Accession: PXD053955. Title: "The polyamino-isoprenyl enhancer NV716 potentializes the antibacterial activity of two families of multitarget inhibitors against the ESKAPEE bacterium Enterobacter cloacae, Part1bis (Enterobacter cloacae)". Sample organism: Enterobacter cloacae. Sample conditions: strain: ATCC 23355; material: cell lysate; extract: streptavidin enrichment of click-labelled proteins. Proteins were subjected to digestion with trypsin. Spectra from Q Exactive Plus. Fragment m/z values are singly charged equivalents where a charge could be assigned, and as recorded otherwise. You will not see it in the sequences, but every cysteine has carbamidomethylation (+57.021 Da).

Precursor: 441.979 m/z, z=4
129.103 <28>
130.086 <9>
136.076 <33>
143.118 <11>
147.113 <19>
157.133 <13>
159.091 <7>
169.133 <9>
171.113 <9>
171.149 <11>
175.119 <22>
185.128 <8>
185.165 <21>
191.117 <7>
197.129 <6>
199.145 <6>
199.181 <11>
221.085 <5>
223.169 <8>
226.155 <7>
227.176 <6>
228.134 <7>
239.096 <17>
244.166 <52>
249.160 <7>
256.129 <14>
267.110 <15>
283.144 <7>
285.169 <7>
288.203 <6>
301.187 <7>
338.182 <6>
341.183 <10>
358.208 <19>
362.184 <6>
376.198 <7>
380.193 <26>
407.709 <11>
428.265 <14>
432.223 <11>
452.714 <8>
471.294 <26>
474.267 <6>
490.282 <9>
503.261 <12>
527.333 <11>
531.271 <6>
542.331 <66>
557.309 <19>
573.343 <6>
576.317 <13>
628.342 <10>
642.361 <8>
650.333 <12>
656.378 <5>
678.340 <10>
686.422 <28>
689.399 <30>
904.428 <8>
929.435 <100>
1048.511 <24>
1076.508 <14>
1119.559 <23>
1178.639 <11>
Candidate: KRLEN(deam)GDDFFAINPK (95%)
Modified residues: deamidation on N5 | Theoretical neutral mass: 1763.8842 Da | Matched intensity: 48% | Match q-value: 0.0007
Marked peaks: y_1 at 147.113; y_2 at 244.166; y_3 at 358.208; y_4 at 471.294; y_5 at 542.331; y_6 at 689.399; b_4 at 527.333; b_5 at 642.361; b_7++ at 407.709; b_8 at 929.435; b_9 at 1076.508; y_1-H2O at 129.103; y_1-NH3 at 130.086; y_2-H2O at 226.155; y_3-NH3 at 341.183; y_9-H2O at 1048.511; AI-CO internal at 157.133; AI internal at 185.128; IN internal at 228.134